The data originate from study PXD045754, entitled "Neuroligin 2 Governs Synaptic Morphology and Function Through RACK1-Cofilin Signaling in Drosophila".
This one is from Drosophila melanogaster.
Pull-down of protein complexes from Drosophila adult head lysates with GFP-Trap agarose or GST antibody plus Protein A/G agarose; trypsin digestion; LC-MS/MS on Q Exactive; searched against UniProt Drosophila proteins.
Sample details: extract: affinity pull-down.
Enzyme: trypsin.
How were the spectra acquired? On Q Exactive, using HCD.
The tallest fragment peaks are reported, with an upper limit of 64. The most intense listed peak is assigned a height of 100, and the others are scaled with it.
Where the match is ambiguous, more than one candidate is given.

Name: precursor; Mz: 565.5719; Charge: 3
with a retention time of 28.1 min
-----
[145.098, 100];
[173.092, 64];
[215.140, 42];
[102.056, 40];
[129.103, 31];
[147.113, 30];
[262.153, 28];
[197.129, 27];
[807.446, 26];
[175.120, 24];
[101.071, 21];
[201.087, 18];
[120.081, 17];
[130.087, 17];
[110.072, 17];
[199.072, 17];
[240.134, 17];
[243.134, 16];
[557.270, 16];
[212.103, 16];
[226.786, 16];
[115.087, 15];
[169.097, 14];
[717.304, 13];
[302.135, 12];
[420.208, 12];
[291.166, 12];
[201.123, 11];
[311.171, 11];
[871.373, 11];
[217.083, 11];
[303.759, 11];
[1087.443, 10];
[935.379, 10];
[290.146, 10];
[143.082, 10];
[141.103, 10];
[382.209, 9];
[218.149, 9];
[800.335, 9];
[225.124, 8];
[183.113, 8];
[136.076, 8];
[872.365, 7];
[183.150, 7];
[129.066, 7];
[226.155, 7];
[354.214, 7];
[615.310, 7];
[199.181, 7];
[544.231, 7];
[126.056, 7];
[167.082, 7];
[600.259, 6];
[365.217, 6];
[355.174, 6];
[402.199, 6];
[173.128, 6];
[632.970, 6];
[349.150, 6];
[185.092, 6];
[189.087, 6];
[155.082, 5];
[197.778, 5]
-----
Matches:
- TAELESEAM(+15.99)C(+57.02)HEGSK	confident
Modifications: oxidation on M9 and carbamidomethylation on C10 | Calculated monoisotopic mass: 1693.6924 Da | Error: +0.9 ppm | Matched intensity: 43% | Protein's organism: Drosophila melanogaster | Order not fixed by the main ion series: T1-A2, L4-E7, A8-M9, G13-S14
Matched peaks: [(147.113, "y(1) +K"), (291.166, "y(3) +GS"), (420.208, "y(4) +E"), (557.270, "y(5) +H"), (717.304, "y(6) +C(+57.02)"), (935.379, "y(8) +AM(+15.99)"), (173.092, "b(2) +TA"), (302.135, "b(3) +E"), (129.103, "y(1)-H2O"), (130.087, "y(1)-NH3"), (402.199, "y(4)-H2O"), (800.335, "y(7)-CH4SO"), (871.373, "y(8)-CH4SO"), (1087.443, "y(10)-CH4SO"), (155.082, "b(2)-H2O"), (145.098, "a(2)"), (102.056, "imm. E"), (110.072, "imm. H")]